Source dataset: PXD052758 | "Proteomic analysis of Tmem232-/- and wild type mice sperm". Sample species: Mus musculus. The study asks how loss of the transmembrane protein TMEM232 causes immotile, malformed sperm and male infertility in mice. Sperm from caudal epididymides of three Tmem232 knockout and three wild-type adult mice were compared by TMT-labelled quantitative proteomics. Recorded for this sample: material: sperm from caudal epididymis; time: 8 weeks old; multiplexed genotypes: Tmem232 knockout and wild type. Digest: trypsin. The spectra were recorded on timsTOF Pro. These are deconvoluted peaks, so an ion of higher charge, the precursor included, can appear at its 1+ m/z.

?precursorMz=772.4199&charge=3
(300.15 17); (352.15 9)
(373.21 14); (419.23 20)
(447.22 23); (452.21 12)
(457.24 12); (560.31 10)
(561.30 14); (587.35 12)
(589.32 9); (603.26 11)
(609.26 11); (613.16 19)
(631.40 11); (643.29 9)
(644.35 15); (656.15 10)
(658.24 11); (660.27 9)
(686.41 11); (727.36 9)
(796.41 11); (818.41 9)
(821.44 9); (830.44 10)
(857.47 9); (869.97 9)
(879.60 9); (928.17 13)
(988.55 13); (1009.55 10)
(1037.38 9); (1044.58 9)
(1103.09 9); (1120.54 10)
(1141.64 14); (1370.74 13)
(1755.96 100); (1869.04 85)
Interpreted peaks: y5 at 587.35 | y6 +V at 686.41 | y8 +NG at 857.47 | y15 at 1755.96 | y16 +L at 1869.04 | b3 +LDA at 300.15 | b4 +F at 447.22 | b5 +L at 560.31 | y4-NH3 at 457.24 | y15-NH3²⁺ at 869.97 | a4 at 419.23
Interpretation: LDAFLVLEQLRC[+57.0215]NGVLEGIR
Match confidence: 90%
Modified residues: carbamidomethylation on C12
Calculated mass: 2314.2467 Da
Precursor error: -3.8 ppm
Share of listed intensity explained: 49%
Bonds covered: 6 of 19
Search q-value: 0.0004
Protein: Myosin-11 (Myh11, O08638)
Protein's organism: Mus musculus
Measured neutral mass: 2314.238 Da
Order taken from the database: L1-A3, V6-C12, N13-G14, L16-R20